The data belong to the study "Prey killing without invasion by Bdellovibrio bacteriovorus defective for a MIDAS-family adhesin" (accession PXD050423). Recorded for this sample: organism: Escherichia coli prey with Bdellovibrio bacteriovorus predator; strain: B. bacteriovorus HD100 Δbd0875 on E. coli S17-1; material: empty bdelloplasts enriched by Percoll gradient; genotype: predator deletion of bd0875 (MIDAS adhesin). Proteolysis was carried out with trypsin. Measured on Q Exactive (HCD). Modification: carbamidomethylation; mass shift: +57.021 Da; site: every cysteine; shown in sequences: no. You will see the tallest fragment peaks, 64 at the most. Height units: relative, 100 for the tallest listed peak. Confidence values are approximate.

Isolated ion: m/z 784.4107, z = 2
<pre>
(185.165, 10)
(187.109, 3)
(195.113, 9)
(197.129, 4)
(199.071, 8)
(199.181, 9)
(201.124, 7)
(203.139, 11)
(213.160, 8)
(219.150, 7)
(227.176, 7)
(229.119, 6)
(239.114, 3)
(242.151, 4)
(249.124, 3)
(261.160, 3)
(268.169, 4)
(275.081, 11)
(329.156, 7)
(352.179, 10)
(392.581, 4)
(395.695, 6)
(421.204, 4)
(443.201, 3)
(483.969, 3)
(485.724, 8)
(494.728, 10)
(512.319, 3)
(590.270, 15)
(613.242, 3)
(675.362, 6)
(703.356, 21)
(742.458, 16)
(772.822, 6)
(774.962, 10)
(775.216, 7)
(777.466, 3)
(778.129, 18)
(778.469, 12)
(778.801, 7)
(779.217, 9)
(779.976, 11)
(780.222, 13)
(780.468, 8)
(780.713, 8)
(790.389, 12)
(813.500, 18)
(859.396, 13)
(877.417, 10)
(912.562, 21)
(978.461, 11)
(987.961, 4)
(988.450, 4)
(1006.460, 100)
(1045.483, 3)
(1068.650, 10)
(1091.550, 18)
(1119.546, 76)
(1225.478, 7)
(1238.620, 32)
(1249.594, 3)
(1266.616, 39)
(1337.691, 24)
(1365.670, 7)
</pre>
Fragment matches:
185.165	VL-CO internal
201.124	IS internal
203.139	y_2
213.160	VL internal
261.160	FI internal
329.156	b_3
395.695	b_7 2+
443.201	b_4
494.728	b_9-H2O 2+
590.270	b_5
675.362	a_6
703.356	b_6
790.389	b_7
859.396	b_8-H2O
877.417	b_8
978.461	a_9
988.450	b_9-H2O
1006.460	b_9
1091.550	a_10
1119.546	b_10
1238.620	a_11
1249.594	b_11-NH3
1266.616	b_11
1337.691	a_12
1365.670	b_12
Assignment: RGDNFISSELFVLA, 99%
Modified residues: none
Elemental formula: C71H110N18O22
Precursor mass error: +1.7 ppm
Cleavages seen: 10 of 13
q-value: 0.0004
Termini: one end was not made by the enzyme